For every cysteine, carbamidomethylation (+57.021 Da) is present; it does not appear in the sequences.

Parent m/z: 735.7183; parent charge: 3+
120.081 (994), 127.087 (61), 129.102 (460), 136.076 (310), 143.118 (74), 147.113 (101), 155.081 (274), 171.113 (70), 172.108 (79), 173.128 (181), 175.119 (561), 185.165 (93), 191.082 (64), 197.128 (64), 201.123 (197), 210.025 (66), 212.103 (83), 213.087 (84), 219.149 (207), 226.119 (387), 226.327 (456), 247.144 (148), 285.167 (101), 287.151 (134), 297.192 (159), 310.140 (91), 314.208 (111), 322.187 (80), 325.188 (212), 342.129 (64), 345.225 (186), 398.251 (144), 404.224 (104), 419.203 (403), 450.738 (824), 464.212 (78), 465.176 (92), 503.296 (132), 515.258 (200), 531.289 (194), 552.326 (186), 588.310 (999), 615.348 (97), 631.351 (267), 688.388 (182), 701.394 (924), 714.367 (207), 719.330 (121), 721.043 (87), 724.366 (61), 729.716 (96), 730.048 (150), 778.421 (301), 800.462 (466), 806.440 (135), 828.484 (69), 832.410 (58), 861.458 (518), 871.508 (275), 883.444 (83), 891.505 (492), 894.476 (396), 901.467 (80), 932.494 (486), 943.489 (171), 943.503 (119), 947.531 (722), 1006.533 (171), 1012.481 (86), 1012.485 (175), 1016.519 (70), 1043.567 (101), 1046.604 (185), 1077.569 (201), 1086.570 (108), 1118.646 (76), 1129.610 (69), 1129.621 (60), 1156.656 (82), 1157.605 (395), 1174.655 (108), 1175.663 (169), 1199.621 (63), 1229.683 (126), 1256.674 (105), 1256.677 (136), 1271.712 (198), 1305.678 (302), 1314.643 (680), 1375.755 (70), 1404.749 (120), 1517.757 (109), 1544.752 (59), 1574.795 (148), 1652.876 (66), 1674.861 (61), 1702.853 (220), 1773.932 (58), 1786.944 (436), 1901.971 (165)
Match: FRDLRPDEVADLFQVTQR
Posterior probability: 0.99
Alternatives: none close
PTMs: none | Calculated mass: 2204.1338 Da | Backbone bonds with an ion: 13 of 17 | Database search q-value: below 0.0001 | Neutral mass: 2204.133 Da
Fragment annotation: 120.081 = F immonium, 175.119 = y1, 287.151 = b2-NH3, 342.129 = int PDE, 404.224 = y3, 419.203 = b3, 450.738 = b7 2+, 503.296 = y4, 515.258 = b8 2+, 631.351 = y5, 688.388 = b5, 714.367 = b12 2+, 729.716 = p-H2O 3+, 730.048 = p-NH3 3+, 778.421 = y6, 883.444 = b7-NH3, 891.505 = y7, 901.467 = b15 2+, 1006.533 = y8, 1012.485 = b8-NH3, 1077.569 = y9, 1199.621 = b10, 1305.678 = y11, 1314.643 = b11, 1517.757 = y13, 1574.795 = b13, 1674.861 = a14, 1702.853 = b14, 1786.944 = y15, 1901.971 = y16
Apparently also in the isolation window: QRLPGPPDAPGAVFVLGGEGLR (3+), giving 285.167 = b2, 345.225 = y3, 398.251 = b3, 531.289 = y5, 552.326 = b5, 588.310 = y6, 701.394 = y7, 800.462 = y8, 861.458 = b8, 932.494 = b9, 947.531 = y9, 1046.604 = y10, 1086.570 = b11, 1157.605 = b12, 1174.655 = y12, 1256.674 = b13, 1271.712 = y13

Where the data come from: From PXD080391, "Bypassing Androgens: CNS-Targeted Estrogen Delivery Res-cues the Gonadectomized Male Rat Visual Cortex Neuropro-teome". Species of origin: Rattus norvegicus. The study asks how androgen deprivation by orchiectomy changes the visual cortex proteome of male Brown Norway rats. It also tests whether brain-targeted estradiol delivery from DHED prodrug eye drops reverses these changes. The discovery comparison is intact (naive) versus orchiectomized rats, n=5 each; a second set compares orchiectomized rats given DHED or vehicle eye drops for 21 days. Proteolytic enzyme: trypsin. The instrument in this experiment was Orbitrap Exploris 480.